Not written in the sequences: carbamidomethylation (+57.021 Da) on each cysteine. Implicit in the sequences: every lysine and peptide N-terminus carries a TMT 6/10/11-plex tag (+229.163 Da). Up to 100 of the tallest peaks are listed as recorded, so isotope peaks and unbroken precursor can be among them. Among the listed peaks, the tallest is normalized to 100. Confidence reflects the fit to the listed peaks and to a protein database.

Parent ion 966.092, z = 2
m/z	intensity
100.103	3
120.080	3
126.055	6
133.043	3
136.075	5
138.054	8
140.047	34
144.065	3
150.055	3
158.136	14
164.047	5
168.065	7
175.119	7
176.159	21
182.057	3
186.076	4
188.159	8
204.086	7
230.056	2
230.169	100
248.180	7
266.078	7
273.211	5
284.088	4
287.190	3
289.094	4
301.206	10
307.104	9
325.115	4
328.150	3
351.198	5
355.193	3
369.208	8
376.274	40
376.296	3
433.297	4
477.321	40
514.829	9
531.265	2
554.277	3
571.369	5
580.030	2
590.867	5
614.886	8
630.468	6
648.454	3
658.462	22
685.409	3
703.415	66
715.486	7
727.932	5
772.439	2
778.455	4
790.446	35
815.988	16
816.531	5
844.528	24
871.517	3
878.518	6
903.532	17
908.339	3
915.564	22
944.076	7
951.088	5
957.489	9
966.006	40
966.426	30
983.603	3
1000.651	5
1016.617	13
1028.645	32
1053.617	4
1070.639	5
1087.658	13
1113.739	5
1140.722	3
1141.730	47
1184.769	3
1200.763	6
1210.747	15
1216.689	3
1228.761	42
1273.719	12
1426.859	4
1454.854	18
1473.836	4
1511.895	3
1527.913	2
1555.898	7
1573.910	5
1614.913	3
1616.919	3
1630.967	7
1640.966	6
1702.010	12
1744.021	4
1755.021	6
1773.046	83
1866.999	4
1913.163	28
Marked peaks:
y1	376.274
y2	477.321
y4	703.415
y5	790.446
y6	903.532
y7	1016.617
y8	1087.658
y9	1216.689
y10	1273.719
y11	1630.967
y11(2+)	815.988
b1	301.206
b2	658.462
b3	715.486
b4	844.528
b5	915.564
b6	1028.645
b6(2+)	514.829
b7	1141.730
b7(2+)	571.369
b8	1228.761
b8(2+)	614.886
b10	1454.854
b10(2+)	727.932
b11	1555.898
b11(2+)	778.455
y4-18	685.409
y5-18	772.439
b8-18	1210.747
a1	273.211
a2	630.468
a4	816.531
a6	1000.651
a7	1113.739
a8	1200.763
a10	1426.859
a11	1527.913
int. PET	328.150
tag ion	230.169
Assignment: AKGEALLSPETK (99%)
Molecular formula: C78[13C]12H154N17[15N]3O25
Theoretical neutral mass: 1930.1708 Da
Bond coverage: 10 of 11
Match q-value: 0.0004
From protein: Thyroglobulin type-1 domain-containing protein (NEMVEDRAFT_v1g107430, A7S7C1)
Protein positions: 78-89
Precursor neutral mass: 1930.169 Da
Residues whose order the peaks leave open: P9-E10

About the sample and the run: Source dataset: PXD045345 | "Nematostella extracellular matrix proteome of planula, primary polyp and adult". The sample originates from Nematostella vectensis. Sample details: material: decellularized mesoglea (extracellular matrix). Cleavage enzyme: trypsin. The mass spectrometer used for acquisition was Q Exactive.